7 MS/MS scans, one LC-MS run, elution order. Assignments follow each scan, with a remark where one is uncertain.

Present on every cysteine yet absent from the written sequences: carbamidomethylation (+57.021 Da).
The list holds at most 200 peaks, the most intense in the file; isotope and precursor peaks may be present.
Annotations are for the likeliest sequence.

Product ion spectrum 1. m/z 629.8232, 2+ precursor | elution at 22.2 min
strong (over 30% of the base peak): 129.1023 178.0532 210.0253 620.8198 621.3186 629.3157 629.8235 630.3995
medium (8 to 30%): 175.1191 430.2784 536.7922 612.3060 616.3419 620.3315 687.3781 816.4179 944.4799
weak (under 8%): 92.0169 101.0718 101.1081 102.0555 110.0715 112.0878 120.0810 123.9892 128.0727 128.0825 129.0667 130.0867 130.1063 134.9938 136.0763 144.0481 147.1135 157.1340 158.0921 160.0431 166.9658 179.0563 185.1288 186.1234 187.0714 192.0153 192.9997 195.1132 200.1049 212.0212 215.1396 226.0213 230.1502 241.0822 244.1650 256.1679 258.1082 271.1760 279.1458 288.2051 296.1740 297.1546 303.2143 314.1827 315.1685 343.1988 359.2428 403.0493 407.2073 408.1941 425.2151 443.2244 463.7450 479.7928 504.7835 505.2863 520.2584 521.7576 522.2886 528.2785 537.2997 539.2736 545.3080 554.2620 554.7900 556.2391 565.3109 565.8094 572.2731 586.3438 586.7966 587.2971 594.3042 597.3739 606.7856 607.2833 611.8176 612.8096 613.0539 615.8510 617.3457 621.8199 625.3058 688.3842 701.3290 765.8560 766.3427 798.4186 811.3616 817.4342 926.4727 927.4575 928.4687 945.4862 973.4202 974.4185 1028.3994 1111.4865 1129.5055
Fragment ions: 175.1191 = y1 | 288.2051 = y2 | 359.2428 = y3 | 430.2784 = y4 | 545.3080 = y5 | 616.3419 = y6 | 687.3781 = y7 | 816.4179 = y8 | 944.4799 = y9 | 536.7922 = y10++ | 565.3109 = y11++ | 187.0714 = b2 | 315.1685 = b3 | 443.2244 = b4 | 572.2731 = b5 | 158.0921 = y1-NH3 | 271.1760 = y2-NH3 | 528.2785 = y5-NH3 | 798.4186 = y8-H2O | 926.4727 = y9-H2O | 927.4575 = y9-NH3 | 463.7450 = y9-H2O++ | 297.1546 = b3-H2O | 425.2151 = b4-H2O | 554.2620 = b5-H2O | 625.3058 = b6-H2O | 811.3616 = b8-H2O | 102.0555 = a1 | 620.8198 = p-H2O++ | 629.8235 = p++ | 157.1340 = int(AL-CO) | 185.1288 = int(AL) | 186.1234 = int(GK) | 256.1679 = int(AAL) | 258.1082 = int(QE) | 314.1827 = int(GKQ) | 101.0718 = imm Q | 101.1081 = imm K | 112.0878 = imm R-NH3 | 565.8094 = y11++ isotope | 617.3457 = y6 isotope | 621.3186 = p-H2O++ isotope | 621.8199 = p-H2O++ 2nd isotope | 688.3842 = y7 isotope | 928.4687 = y9-NH3 isotope | 945.4862 = y9 isotope
ID: Q(+0.98)GKQEAADAALR
Confidence: 0.99
Formula: C51H87N17O20; Matched intensity: 48%; Protein match: Double-stranded RNA-specific adenosine deaminase (ADAR, P55265)

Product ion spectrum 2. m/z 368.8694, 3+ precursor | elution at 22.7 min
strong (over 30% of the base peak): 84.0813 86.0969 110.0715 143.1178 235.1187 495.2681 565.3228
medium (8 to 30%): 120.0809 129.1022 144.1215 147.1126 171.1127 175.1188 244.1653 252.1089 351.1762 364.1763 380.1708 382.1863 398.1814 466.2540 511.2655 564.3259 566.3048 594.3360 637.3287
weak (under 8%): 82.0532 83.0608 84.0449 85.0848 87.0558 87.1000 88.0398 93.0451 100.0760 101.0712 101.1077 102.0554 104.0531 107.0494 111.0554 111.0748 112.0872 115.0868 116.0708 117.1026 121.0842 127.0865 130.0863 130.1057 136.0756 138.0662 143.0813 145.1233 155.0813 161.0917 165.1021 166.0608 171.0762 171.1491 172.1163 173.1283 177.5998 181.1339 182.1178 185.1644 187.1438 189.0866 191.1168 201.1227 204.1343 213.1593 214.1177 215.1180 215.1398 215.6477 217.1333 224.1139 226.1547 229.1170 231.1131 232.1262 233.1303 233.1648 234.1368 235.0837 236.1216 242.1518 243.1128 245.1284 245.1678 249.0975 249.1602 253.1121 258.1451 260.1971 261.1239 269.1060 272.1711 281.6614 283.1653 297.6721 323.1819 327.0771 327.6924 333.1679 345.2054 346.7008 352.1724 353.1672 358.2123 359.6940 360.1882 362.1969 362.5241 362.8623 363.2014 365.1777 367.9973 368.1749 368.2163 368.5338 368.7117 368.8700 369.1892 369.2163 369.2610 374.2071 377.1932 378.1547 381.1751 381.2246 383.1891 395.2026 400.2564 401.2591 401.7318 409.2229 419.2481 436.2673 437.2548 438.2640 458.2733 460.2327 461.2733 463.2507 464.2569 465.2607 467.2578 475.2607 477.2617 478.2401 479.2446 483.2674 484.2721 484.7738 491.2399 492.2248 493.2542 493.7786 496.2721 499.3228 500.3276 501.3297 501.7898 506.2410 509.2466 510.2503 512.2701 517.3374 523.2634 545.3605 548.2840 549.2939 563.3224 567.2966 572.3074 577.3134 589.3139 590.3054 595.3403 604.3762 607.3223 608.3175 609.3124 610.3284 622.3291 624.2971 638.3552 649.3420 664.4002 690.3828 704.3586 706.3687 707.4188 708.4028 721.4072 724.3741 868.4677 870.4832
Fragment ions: no ion series assigned
ID: unidentified

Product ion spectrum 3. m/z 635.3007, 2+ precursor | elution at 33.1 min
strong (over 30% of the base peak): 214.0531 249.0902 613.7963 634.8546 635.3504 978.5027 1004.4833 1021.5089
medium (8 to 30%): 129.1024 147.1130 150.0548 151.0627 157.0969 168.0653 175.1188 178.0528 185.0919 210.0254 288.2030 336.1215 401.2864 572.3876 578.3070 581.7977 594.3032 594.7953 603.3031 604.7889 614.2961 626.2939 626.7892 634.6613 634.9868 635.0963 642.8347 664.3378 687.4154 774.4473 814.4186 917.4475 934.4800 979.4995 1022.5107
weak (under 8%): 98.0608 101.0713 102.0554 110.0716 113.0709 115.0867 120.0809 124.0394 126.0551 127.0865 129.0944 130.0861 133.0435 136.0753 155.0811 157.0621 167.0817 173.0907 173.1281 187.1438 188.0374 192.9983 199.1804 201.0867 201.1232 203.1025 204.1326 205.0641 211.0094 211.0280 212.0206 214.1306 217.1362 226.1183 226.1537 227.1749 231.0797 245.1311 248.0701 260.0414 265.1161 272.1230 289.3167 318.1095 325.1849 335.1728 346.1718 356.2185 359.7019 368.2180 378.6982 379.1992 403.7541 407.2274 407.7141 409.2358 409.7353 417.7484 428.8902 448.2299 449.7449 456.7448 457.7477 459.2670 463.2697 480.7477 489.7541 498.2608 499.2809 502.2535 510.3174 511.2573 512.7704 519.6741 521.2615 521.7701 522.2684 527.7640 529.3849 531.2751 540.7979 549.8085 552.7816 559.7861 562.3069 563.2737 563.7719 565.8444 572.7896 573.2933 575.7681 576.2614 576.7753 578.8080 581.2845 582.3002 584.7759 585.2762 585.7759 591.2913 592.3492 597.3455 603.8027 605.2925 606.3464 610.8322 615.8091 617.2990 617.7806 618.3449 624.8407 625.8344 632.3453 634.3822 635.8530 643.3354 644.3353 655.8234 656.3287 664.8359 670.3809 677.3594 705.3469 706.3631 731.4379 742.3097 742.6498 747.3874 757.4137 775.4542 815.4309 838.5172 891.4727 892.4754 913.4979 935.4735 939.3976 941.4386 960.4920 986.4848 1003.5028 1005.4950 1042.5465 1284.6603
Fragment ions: 175.1188 = y1 | 288.2030 = y2 | 401.2864 = y3 | 572.3876 = y4 | 687.4154 = y5 | 774.4473 = y6 | 934.4800 = y7 | 1021.5089 = y8 | 511.2573 = y8++ | 584.7759 = y9++ | 249.0902 = b2 | 336.1215 = b3 | 757.4137 = y6-NH3 | 917.4475 = y7-NH3 | 1003.5028 = y8-H2O | 1004.4833 = y8-NH3 | 502.2535 = y8-H2O++ | 575.7681 = y9-H2O++ | 576.2614 = y9-NH3++ | 185.0919 = b2-CH4SO | 231.0797 = b2-H2O | 272.1230 = b3-CH4SO | 318.1095 = b3-H2O | 603.3031 = p-CH4SO++ | 626.2939 = p-H2O++ | 133.0435 = imm C(cam) | 585.2762 = y9++ isotope | 585.7759 = y9++ 2nd isotope | 603.8027 = p-CH4SO++ isotope | 775.4542 = y6 isotope | 1005.4950 = y8-NH3 isotope | 1022.5107 = y8 isotope
ID: TM(+15.99)SCSDK(+43.01)ILR
Confidence: 0.90
Formula: C49H88N16O19S2; Matched intensity: 33%; Protein match: Double-stranded RNA-specific adenosine deaminase (ADAR, P55265)

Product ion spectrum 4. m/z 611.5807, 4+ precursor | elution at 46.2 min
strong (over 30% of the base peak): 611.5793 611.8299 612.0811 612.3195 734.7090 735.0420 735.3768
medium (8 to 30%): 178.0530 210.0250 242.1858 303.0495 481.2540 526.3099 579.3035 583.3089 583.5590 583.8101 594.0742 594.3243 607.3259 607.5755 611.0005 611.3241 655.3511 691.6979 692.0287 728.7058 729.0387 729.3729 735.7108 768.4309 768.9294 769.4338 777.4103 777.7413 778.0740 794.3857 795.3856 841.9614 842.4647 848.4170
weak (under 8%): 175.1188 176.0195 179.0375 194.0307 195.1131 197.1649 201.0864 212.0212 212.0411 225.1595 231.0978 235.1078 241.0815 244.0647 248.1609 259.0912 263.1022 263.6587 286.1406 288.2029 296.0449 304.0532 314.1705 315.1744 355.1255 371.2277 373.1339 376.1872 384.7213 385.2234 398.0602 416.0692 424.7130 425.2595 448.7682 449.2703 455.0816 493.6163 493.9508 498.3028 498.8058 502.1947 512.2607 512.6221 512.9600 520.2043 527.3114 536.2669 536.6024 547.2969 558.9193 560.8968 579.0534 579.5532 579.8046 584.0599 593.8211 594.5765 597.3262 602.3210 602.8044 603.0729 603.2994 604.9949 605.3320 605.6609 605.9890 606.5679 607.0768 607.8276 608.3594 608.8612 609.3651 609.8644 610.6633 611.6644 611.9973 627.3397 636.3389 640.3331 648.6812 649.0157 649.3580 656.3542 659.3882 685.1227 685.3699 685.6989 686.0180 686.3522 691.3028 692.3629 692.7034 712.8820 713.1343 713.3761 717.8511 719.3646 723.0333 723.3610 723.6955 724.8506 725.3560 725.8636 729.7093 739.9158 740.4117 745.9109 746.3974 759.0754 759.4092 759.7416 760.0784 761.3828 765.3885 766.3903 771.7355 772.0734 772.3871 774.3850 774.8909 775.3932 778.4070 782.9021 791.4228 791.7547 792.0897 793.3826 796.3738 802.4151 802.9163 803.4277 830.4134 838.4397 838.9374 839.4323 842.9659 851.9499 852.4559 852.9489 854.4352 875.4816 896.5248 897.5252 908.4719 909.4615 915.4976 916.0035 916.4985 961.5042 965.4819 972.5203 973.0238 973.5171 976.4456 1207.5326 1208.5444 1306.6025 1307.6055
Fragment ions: no ion series assigned
ID: not identified

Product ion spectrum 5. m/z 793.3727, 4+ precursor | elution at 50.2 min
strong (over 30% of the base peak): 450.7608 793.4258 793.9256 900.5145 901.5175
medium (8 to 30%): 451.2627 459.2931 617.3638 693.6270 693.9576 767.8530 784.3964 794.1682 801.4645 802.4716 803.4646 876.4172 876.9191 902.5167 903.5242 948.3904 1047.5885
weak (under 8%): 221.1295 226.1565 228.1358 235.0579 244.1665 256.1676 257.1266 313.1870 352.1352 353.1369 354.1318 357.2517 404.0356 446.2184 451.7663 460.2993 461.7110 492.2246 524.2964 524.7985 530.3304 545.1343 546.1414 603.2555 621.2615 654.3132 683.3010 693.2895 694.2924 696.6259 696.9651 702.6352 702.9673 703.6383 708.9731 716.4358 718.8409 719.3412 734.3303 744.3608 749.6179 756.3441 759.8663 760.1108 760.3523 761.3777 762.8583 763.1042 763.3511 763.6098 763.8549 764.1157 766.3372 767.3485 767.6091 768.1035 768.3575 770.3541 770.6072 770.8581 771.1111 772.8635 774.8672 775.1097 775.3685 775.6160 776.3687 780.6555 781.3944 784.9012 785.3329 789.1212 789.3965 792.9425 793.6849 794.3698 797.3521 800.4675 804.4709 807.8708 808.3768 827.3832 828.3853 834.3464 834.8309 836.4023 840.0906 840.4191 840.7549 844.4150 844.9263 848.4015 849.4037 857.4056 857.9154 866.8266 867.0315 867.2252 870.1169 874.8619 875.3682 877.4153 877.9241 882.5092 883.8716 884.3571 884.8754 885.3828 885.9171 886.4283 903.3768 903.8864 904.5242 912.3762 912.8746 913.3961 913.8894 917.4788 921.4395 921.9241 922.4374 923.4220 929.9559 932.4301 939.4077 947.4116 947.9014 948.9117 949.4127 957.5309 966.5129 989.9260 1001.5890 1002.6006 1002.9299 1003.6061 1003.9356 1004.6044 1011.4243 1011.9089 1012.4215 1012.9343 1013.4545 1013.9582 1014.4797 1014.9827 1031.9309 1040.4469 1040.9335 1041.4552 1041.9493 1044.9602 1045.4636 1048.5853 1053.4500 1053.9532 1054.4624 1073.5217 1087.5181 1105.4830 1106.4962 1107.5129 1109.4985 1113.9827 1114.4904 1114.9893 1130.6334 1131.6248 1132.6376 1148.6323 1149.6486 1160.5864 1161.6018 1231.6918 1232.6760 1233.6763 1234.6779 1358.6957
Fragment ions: no ion series assigned
ID: no peptide assigned

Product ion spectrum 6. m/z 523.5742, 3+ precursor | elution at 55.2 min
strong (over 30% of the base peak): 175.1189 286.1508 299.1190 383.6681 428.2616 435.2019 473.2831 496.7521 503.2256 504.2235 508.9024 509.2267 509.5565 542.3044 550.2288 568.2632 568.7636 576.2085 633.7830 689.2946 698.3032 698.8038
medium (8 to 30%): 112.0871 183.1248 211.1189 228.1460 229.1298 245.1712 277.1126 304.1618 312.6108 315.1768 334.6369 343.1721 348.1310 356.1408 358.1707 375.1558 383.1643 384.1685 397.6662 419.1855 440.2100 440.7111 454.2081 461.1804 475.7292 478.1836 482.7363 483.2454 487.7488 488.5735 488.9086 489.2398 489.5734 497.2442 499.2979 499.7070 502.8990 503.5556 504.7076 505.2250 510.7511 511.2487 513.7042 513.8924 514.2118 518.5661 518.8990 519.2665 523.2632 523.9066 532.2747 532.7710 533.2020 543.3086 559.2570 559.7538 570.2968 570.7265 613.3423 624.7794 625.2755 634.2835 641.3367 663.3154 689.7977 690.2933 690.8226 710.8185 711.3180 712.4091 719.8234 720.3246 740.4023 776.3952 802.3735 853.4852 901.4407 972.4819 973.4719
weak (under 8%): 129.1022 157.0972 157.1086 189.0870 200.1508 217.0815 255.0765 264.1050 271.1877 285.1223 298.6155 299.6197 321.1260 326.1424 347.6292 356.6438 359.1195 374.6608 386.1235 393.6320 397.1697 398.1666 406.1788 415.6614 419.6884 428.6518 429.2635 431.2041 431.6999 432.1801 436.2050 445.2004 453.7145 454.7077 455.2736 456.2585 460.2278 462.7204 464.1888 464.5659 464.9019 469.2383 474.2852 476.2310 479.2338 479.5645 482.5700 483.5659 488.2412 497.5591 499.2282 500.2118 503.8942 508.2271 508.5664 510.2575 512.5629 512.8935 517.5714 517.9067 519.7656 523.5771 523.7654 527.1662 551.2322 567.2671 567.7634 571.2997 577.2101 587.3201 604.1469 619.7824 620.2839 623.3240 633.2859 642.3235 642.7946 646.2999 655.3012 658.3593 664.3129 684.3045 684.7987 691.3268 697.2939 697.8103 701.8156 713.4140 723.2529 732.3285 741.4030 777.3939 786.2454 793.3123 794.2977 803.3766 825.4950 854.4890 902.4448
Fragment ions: no ion series assigned
ID: unidentified

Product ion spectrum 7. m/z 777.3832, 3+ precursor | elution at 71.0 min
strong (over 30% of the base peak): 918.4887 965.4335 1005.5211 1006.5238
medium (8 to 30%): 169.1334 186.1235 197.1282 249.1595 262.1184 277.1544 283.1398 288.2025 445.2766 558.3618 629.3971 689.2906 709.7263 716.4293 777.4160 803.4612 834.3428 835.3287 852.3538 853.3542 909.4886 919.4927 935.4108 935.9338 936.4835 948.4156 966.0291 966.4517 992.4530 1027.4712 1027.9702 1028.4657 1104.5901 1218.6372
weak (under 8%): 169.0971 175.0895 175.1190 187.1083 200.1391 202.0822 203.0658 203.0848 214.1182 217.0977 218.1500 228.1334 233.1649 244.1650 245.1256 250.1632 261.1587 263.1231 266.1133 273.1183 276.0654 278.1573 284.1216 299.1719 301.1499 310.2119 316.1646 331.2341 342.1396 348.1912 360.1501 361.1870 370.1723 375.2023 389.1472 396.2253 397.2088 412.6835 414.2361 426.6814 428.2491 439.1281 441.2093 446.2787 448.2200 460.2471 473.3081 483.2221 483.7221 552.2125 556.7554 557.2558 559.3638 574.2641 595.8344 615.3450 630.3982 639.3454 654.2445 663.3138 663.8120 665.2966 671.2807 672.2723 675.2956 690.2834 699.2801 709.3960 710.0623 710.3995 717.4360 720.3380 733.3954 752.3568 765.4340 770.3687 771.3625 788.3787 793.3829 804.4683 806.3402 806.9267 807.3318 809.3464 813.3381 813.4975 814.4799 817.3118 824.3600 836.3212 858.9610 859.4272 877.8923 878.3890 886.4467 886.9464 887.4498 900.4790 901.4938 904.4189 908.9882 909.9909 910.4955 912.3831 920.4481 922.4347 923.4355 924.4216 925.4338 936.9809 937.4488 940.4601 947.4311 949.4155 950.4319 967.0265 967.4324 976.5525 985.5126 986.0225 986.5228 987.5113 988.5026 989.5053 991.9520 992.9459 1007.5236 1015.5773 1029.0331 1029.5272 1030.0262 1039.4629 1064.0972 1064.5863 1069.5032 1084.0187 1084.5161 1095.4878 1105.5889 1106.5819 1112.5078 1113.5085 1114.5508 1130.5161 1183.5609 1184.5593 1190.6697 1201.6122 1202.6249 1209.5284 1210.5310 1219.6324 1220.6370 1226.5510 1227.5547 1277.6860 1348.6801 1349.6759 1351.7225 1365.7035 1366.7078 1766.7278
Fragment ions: 218.1500 = y2 | 331.2341 = y3 | 445.2766 = y4 | 558.3618 = y5 | 629.3971 = y6 | 716.4293 = y7 | 803.4612 = y8 | 918.4887 = y9 | 1005.5211 = y10 | 1104.5901 = y11 | 1218.6372 = y12 | 1365.7035 = y13 | 301.1499 = b2 | 414.2361 = b3 | 574.2641 = b4 | 689.2906 = b5 | 852.3538 = b6 | 426.6814 = b6++ | 965.4335 = b7 | 483.2221 = b7++ | 1112.5078 = b8 | 556.7554 = b8++ | 1226.5510 = b9 | 663.3138 = b10++ | 200.1391 = y2-H2O | 428.2491 = y4-NH3 | 900.4790 = y9-H2O | 987.5113 = y10-H2O | 988.5026 = y10-NH3 | 1201.6122 = y12-NH3 | 1348.6801 = y13-NH3 | 283.1398 = b2-H2O | 284.1216 = b2-NH3 | 396.2253 = b3-H2O | 397.2088 = b3-NH3 | 671.2807 = b5-H2O | 672.2723 = b5-NH3 | 834.3428 = b6-H2O | 835.3287 = b6-NH3 | 947.4311 = b7-H2O | 948.4156 = b7-NH3 | 1095.4878 = b8-NH3 | 1209.5284 = b9-NH3 | 877.8923 = b15-H2O++ | 991.9520 = b17-NH3++ | 824.3600 = a6 | 937.4488 = a7 | 1084.5161 = a8 | 169.0971 = int(VS-H2O) | 186.1235 = int(NV-CO) | 187.1083 = int(VS) | 203.0658 = int(SD) | 214.1182 = int(NV) | 228.1334 = int(LN) | 233.1649 = int(LF-CO) | 249.1595 = int(YL-CO) | 261.1587 = int(LF) | 262.1184 = int(FN) | 276.0654 = int(CD) | 277.1544 = int(YL) | 299.1719 = int(ALN) | 361.1870 = int(FNV) | 375.2023 = int(LFN) | 389.1472 = int(ICD) | 439.1281 = int(CDY) | 448.2200 = int(FNVS) | 552.2125 = int(ICDY) | 250.1632 = int(YL-CO) isotope | 263.1231 = int(FN) isotope | 278.1573 = int(YL) isotope | 446.2787 = y4 isotope | 483.7221 = b7++ isotope | 557.2558 = b8++ isotope | 559.3638 = y5 isotope | 630.3982 = y6 isotope | 663.8120 = b10++ isotope | 717.4360 = y7 isotope | 804.4683 = y8 isotope | 853.3542 = b6 isotope | 878.3890 = b15-H2O++ isotope | 919.4927 = y9 isotope | 949.4155 = b7-NH3 isotope | 989.5053 = y10-NH3 isotope | 992.4530 = b17-NH3++ isotope | 992.9459 = b17-NH3++ 2nd isotope | 1006.5238 = y10 isotope | 1007.5236 = y10 2nd isotope | 1105.5889 = y11 isotope | 1113.5085 = b8 isotope | 1202.6249 = y12-NH3 isotope | 1210.5310 = b9-NH3 isotope | 1219.6324 = y12 isotope | 1220.6370 = y12 2nd isotope | 1227.5547 = b9 isotope | 1349.6759 = y13-NH3 isotope | 1366.7078 = y13 isotope
ID: (+43.01)-EKICDYLFNVSDSSALNLAK
Confidence: 0.50
Alternative assignments: EK(+43.01)ICDYLFNVSDSSALNLAK - 0.40; another sequence or form - 0.10
Protein match: Double-stranded RNA-specific adenosine deaminase (ADAR, P55265)

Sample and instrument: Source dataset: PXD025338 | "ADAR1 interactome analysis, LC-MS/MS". The sample was obtained from Homo sapiens. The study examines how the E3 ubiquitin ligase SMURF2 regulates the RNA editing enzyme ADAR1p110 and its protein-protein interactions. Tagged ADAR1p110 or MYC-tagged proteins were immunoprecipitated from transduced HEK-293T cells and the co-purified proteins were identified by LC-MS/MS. Sample conditions: strain: HEK-293T; material: cells. The proteins had been digested by trypsin. Spectra were acquired by HCD fragmentation; the instrument was Q Exactive.